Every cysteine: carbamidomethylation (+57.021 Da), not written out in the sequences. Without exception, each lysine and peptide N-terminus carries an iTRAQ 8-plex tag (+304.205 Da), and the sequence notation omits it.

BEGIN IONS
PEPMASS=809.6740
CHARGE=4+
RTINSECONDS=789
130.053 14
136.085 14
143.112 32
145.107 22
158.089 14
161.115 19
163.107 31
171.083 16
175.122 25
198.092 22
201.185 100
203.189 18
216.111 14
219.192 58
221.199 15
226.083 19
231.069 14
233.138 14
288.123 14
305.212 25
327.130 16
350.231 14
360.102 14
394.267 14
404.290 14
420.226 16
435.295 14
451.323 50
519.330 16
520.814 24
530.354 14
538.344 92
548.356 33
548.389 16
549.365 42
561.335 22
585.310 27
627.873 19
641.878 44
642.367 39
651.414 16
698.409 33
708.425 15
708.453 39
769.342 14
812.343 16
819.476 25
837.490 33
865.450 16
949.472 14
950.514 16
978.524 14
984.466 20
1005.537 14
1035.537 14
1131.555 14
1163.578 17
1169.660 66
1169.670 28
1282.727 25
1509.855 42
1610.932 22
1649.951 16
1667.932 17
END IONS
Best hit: KSSEEIINTGNDASENTEGLSK (99%)
Modifications: only the fixed ones
Precursor mass error: -9.7 ppm
Intensity explained: 36%
Cleavages seen: 11 of 21
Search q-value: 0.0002
Peak assignments:
538.34: y2
1169.66: b5
451.32: y1
641.88: b6++
1509.86: b8
708.45: y4
837.49: y5
698.41: b7++
305.21: whole tag
819.48: y5-H2O
1282.73: b6
520.81: b4++
1610.93: b9
1667.93: b10
1649.95: b10-H2O
1035.54: y7-NH3

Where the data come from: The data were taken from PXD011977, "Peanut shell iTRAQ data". Sampled organism(s): Arachis hypogaea. Sample conditions: run type: fraction series; material: shell; extract: high-pH reversed-phase peptide fraction; itraq channels: mixed treatment conditions. Protease for the digest: trypsin. Instrument for these spectra: TripleTOF 5600.